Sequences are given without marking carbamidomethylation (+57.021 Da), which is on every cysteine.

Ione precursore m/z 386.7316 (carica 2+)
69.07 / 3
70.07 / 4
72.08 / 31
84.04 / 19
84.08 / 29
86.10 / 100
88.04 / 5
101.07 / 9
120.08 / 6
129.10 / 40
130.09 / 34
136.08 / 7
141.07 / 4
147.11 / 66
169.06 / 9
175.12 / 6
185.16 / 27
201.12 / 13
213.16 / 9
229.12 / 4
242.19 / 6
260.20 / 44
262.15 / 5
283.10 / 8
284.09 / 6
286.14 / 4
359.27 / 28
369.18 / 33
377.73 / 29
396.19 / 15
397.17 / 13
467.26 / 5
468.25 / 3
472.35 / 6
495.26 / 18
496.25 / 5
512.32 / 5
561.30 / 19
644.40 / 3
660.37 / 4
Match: QGDIVLK
Match probability: 99%
Mods: none
Molecular formula: C34H61N9O11
Theoretical neutral mass: 771.4491 Da
Intensity explained: 84%
Bond coverage: 5 of 6
Protein match: Uncharacterized protein (PBR_0373, D8DY24)
Species: Segatella baroniae
Residues the ladder does not order: G2-D3
Marked peaks:
72.08 → imm V
84.04 → imm Q-NH3
84.08 → imm K-NH3
86.10 → imm L/I
88.04 → imm D
101.07 → a1
129.10 → y1-H2O
130.09 → y1-NH3
147.11 → y1
169.06 → b2-NH3
185.16 → IV-CO internal
201.12 → DI-CO internal
213.16 → IV internal
229.12 → DI internal
242.19 → y2-H2O
260.20 → y2
283.10 → b3-H2O
284.09 → b3-NH3
286.14 → GDI internal
359.27 → y3
377.73 → prec-H2O++
396.19 → b4-H2O
397.17 → b4-NH3
472.35 → y4
495.26 → b5-H2O
644.40 → y6

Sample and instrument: The material is from Segatella baroniae B14. The sample: strain: B14; material: cells; medium: M2-B. Proteins were subjected to digestion with trypsin. MS2 spectra: HCD, acquired on Q Exactive HF.